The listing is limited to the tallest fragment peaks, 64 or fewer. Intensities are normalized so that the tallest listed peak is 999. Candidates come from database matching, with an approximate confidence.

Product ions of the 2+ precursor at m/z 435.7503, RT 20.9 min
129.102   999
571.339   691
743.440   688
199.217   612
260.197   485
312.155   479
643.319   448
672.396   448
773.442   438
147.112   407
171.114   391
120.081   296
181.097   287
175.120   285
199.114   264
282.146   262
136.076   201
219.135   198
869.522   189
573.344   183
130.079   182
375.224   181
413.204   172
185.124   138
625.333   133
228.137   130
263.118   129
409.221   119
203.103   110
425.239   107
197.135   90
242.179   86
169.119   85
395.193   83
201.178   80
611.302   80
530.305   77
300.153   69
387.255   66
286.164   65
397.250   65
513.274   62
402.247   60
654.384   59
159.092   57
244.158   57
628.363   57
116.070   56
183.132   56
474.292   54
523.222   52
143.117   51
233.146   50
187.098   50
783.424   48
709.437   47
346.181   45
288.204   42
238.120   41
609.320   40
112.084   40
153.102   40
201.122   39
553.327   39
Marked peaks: y1 +K 147.112, y2 +L 260.197, y3 +D 375.224, y4 +V 474.292, y5 +P 571.339, y6 +T 672.396, y7 +T 773.442, b3 +PTT 300.153, b6 +PVD 611.302, y1-18 129.102, y5-18 553.327, y6-18 654.384, b2-18 181.097, b3-18 282.146, a2 171.114, int PVD 312.155, int TPVD 413.204, int PVDL 425.239
ID: PTTPVDLK
Certainty: 99%
Calculated mass: 869.4858 Da; Error: +0.2 ppm; Share of listed intensity explained: 49%; Cleavages seen: 7 of 7; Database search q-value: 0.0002; Order not fixed by the main ion series: none

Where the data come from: The digestion used trypsin.